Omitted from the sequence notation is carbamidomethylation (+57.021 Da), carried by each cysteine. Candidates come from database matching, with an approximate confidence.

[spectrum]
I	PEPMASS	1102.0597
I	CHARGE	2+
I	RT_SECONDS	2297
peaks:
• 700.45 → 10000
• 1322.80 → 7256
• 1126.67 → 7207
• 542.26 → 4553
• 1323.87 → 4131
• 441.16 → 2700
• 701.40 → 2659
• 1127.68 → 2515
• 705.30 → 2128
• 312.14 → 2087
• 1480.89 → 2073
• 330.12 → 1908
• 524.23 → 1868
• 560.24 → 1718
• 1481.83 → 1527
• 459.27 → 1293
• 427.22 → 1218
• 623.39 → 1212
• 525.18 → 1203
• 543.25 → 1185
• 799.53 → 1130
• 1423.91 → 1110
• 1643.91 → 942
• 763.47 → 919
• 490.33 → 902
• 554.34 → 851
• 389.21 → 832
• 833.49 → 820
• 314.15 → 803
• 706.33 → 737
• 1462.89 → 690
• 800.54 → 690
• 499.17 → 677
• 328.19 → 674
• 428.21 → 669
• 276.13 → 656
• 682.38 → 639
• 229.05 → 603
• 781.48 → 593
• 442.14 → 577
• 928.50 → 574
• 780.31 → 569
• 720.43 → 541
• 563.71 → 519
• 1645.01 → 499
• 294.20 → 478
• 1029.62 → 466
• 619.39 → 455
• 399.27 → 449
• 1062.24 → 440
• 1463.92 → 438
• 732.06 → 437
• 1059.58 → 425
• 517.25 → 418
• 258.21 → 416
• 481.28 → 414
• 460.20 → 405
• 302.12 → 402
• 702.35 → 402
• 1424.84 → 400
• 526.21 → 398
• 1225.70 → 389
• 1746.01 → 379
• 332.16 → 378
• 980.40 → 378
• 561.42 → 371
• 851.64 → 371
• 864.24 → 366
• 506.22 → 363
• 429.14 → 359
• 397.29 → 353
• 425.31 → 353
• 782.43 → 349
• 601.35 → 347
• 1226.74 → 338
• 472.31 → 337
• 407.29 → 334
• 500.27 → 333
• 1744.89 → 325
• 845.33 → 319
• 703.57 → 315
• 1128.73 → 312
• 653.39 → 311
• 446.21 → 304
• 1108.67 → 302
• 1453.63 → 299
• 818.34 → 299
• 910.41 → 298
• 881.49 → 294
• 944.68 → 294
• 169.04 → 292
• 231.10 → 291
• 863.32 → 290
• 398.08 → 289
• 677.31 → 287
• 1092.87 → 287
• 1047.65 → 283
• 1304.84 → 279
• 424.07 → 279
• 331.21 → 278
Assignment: (carb)-ANTETYGTPVPTEVPLTIEK
Reliability: probable
Not ruled out: n/a
Modified residues: carbamylation on the N-terminus; Chemical formula: C97H155N23O35; Theoretical neutral mass: 2202.1056 Da; Bonds covered: 15 of 19; Observed mass: 2202.105 Da; Order taken from the database: A1-N2, T12-E13, P15-L16, E19-K20
Annotation: 700.45 y6; 1322.80 y12; 1126.67 y10; 542.26 b5-H2O; 1323.87 y12 iso1; 441.16 b4-H2O; 701.40 y6 iso1; 1127.68 y10 iso1; 705.30 b6-H2O; 312.14 b3-H2O; 1480.89 y14; 330.12 b3; 560.24 b5; 1481.83 y14 iso1; 459.27 b4; 799.53 y7; 1423.91 y13; 1643.91 y15; 490.33 y4; 389.21 y3; 1462.89 y14-H2O; 800.54 y7 iso1; 276.13 y2; 682.38 y6-H2O; 229.05 b2; 781.48 y7-H2O; 780.31 b7; 1645.01 y15 iso1; 1029.62 y9; 1059.58 b10-H2O; 258.21 y2-H2O; 460.20 b4 iso1; 302.12 a3; 1424.84 y13 iso1; 1225.70 y11; 1746.01 y16 iso1; 561.42 b5 iso1; 1226.74 y11 iso1; 472.31 y4-H2O; 1744.89 y16; 1108.67 y10-H2O; 881.49 b8; 863.32 b8-H2O; 1304.84 y12-H2O

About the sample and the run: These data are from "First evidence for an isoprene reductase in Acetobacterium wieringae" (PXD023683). Sample details: organism: enrichment culture (Acetobacterium wieringae and Comamonas sp.); material: cells; medium: H2/bicarbonate minimal medium; treatment: isoprene; time: 10 days. Proteolysis: trypsin. Which instrument and fragmentation? Orbitrap Fusion Lumos and HCD. The fragment scans are low resolution (about ±0.5 m/z).